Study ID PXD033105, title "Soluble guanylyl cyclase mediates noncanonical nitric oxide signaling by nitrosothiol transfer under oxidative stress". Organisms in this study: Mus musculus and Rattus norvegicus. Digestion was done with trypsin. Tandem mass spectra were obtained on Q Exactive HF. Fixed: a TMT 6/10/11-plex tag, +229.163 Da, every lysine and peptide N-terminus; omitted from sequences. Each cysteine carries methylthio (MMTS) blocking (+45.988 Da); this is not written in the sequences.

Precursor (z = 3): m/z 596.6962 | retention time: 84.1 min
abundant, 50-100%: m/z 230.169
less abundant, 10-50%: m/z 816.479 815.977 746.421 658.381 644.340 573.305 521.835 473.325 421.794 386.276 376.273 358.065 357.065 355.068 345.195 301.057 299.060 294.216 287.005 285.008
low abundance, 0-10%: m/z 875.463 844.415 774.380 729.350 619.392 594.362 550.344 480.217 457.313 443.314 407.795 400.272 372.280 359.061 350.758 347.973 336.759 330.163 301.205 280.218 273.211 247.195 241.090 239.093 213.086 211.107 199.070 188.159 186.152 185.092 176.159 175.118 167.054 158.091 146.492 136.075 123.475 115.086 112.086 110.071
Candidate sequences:
1. KLAAAEGSEPK | 0.99
Modified residues: only the fixed ones
Theoretical neutral mass: 1787.0761 Da
Explained intensity: 42%
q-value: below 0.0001
Measured neutral mass: 1787.067 Da
What each peak is: 230.169 cleaved tag; 294.216 b1++; 350.758 b2++; 376.273 y1+; 386.276 b3++; 421.794 b4++; 457.313 b5++; 473.325 y2+; 521.835 b6++; 550.344 b7++; 658.381 b9++; 746.421 y5+; 875.463 y6+